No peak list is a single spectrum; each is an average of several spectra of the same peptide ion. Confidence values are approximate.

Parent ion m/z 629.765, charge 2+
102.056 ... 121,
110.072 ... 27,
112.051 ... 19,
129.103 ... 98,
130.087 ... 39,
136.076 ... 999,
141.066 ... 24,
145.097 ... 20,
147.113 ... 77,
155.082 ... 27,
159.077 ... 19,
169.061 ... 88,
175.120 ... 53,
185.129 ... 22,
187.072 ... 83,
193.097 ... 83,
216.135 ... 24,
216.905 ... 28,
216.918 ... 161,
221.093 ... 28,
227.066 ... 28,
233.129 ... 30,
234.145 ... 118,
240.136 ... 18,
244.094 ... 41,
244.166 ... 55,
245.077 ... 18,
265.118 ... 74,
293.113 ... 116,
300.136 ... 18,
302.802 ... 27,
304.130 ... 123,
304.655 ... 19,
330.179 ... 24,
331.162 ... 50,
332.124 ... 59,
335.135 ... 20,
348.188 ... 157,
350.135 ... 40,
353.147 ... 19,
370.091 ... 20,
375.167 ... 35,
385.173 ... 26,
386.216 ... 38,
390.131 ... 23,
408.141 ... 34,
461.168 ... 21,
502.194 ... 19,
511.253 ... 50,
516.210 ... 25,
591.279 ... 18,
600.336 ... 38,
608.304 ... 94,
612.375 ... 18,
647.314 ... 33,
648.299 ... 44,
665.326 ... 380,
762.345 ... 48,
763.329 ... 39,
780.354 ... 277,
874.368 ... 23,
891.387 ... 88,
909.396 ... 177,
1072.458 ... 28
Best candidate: EGYEDGPYNSK 0.99
Formula: C54H75N13O22; Theoretical neutral mass: 1257.5150 Da; Cleavages seen: 9 of 10; Order taken from the database: E1-G2
Fragment annotation:
102.056 ... 121 "a1",
110.072 ... 27 "?",
112.051 ... 19 "?",
129.103 ... 98 "y1-H2O",
130.087 ... 39 "y1-NH3",
136.076 ... 999 "immonium Y",
141.066 ... 24 "?",
145.097 ... 20 "?",
147.113 ... 77 "y1",
155.082 ... 27 "int GP",
159.077 ... 19 "a2",
169.061 ... 88 "b2-H2O",
175.120 ... 53 "?",
185.129 ... 22 "?",
187.072 ... 83 "b2",
193.097 ... 83 "int GY-CO",
216.135 ... 24 "y2-H2O",
216.905 ... 28 "?",
216.918 ... 161 "?",
221.093 ... 28 "int GY",
227.066 ... 28 "int ED-H2O",
233.129 ... 30 "?",
234.145 ... 118 "y2",
240.136 ... 18 "?",
244.094 ... 41 "?",
244.166 ... 55 "?",
245.077 ... 18 "int ED",
265.118 ... 74 "int YE-CO",
293.113 ... 116 "int YE",
300.136 ... 18 "?",
302.802 ... 27 "?",
304.130 ... 123 "?",
304.655 ... 19 "y5++",
330.179 ... 24 "y3-H2O",
331.162 ... 50 "y3-NH3",
332.124 ... 59 "b3-H2O",
335.135 ... 20 "?",
348.188 ... 157 "y3",
350.135 ... 40 "b3",
353.147 ... 19 "?",
370.091 ... 20 "?",
375.167 ... 35 "int PYN",
385.173 ... 26 "?",
386.216 ... 38 "?",
390.131 ... 23 "int YED-H2O",
408.141 ... 34 "int YED",
461.168 ... 21 "b4-H2O",
502.194 ... 19 "?",
511.253 ... 50 "y4",
516.210 ... 25 "?",
591.279 ... 18 "y5-NH3",
600.336 ... 38 "?",
608.304 ... 94 "y5",
612.375 ... 18 "?",
647.314 ... 33 "y6-H2O",
648.299 ... 44 "y6-NH3",
665.326 ... 380 "y6",
762.345 ... 48 "y7-H2O",
763.329 ... 39 "y7-NH3",
780.354 ... 277 "y7",
874.368 ... 23 "?",
891.387 ... 88 "y8-H2O",
909.396 ... 177 "y8",
1072.458 ... 28 "y9"

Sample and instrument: Organism: Escherichia coli. Fragmentation by HCD.